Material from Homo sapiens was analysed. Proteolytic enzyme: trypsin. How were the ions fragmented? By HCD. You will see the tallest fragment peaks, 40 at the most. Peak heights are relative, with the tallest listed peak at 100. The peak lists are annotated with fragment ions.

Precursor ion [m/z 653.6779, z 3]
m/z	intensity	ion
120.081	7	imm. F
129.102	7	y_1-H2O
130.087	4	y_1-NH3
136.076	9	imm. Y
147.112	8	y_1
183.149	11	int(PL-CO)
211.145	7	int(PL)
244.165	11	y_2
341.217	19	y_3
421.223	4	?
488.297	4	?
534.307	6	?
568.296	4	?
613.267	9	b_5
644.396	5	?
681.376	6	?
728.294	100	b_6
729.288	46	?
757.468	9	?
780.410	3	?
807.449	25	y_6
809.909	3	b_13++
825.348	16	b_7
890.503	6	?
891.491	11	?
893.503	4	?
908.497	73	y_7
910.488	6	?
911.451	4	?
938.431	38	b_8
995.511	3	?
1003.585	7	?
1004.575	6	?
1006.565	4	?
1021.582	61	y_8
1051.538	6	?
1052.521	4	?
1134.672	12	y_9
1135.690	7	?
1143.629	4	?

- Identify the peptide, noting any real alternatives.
  (ac)-RQNGDDPLLTYRFPPK
Confidence in the match: 0.99
Lower-ranked matches: nothing close

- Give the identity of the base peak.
  The annotation at m/z 728.294 is b_6, which stands for the first 6 residues (RQNGDD), charge 1+.

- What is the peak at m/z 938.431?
  m/z 938.431: b_8, the first 8 residues (RQNGDDPL), charge 1+.

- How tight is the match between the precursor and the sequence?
  Calculation gives m/z 653.6743, hence an error of +5.5 ppm.

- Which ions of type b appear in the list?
  b5, b6, b7, b8 and b13.